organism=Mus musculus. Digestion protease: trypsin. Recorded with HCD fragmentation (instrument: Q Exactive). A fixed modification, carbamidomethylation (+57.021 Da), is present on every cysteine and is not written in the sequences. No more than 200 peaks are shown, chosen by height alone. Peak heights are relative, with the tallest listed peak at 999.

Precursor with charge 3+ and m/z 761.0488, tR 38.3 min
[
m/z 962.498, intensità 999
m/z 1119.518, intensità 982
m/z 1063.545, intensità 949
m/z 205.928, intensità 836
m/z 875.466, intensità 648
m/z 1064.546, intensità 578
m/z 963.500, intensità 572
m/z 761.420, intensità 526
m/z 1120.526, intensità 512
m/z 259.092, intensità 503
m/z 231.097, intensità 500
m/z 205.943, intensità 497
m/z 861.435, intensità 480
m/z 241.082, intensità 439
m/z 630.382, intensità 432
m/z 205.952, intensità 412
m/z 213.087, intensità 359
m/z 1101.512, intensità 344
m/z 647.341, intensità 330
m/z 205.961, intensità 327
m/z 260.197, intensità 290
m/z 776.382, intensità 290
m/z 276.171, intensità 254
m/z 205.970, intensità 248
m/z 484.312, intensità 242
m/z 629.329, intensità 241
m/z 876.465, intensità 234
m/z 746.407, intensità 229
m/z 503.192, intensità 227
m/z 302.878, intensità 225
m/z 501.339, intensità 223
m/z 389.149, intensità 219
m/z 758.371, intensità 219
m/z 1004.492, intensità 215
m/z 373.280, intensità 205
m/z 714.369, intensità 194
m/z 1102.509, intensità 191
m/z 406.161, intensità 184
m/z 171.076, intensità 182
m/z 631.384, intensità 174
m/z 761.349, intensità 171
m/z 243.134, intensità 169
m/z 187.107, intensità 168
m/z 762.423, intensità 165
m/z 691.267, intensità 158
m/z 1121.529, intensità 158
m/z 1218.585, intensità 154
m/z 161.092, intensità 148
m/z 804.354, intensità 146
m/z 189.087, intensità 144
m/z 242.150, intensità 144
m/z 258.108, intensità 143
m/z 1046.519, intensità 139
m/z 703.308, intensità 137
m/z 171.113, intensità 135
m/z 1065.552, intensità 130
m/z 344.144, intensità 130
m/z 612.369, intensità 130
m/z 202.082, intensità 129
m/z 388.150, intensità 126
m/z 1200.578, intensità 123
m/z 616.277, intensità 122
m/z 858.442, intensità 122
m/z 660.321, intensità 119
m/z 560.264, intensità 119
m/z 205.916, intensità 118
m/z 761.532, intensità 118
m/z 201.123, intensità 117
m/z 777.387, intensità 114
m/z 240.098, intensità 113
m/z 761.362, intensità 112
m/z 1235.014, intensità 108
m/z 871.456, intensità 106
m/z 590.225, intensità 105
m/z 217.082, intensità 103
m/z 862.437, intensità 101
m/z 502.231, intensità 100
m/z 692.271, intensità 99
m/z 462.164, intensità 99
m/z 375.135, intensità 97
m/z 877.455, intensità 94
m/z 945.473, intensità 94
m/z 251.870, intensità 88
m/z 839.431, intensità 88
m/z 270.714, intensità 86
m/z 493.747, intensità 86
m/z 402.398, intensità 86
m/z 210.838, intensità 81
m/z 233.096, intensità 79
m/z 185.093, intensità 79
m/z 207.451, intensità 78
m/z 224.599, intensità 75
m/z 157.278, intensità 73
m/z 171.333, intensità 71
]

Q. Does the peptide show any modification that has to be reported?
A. Reportable modification: yes; acetylation on the N-terminus.

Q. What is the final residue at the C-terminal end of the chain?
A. K, lysine.

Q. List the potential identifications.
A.
1. [Acetyl]-SEFKLELDDVTSNMEQIIK | confident, 99%

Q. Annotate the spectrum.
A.
m/z 161.092: int TS-CO
m/z 171.076: int TS-H2O
m/z 189.087: int TS
m/z 201.123: int VT
m/z 202.082: int SN
m/z 231.097: a2
m/z 240.098: int EQ-H2O
m/z 241.082: b2-H2O
m/z 242.150: int QI
m/z 243.134: int LE
m/z 258.108: int EQ
m/z 259.092: b2
m/z 260.197: y2
m/z 276.171: int FK
m/z 344.144: int LDD
m/z 373.280: y3
m/z 375.135: int NME
m/z 388.150: b3-H2O
m/z 389.149: int MEQ
m/z 406.161: b3
m/z 462.164: int SNME
m/z 484.312: y4-NH3
m/z 493.747: b8-H2O 2+
m/z 501.339: y4
m/z 502.231: int MEQI
m/z 503.192: int NMEQ
m/z 560.264: b9 2+
m/z 612.369: y5-H2O
m/z 629.329: b5-H2O
m/z 630.382: y5
m/z 631.384: y5 iso1
m/z 647.341: b5
m/z 660.321: b11 2+
m/z 758.371: b6-H2O
m/z 776.382: b6
m/z 777.387: b6 iso1
m/z 858.442: y7-NH3
m/z 871.456: b7-H2O
m/z 875.466: y7
m/z 876.465: y7 iso1
m/z 945.473: y8-NH3
m/z 962.498: y8
m/z 963.500: y8 iso1
m/z 1004.492: b8
m/z 1046.519: y9-NH3
m/z 1063.545: y9
m/z 1064.546: y9 iso1
m/z 1065.552: y9 iso2
m/z 1101.512: b9-H2O
m/z 1102.509: b9-H2O iso1
m/z 1119.518: b9
m/z 1120.526: b9 iso1
m/z 1121.529: b9 iso2
m/z 1200.578: b10-H2O
m/z 1218.585: b10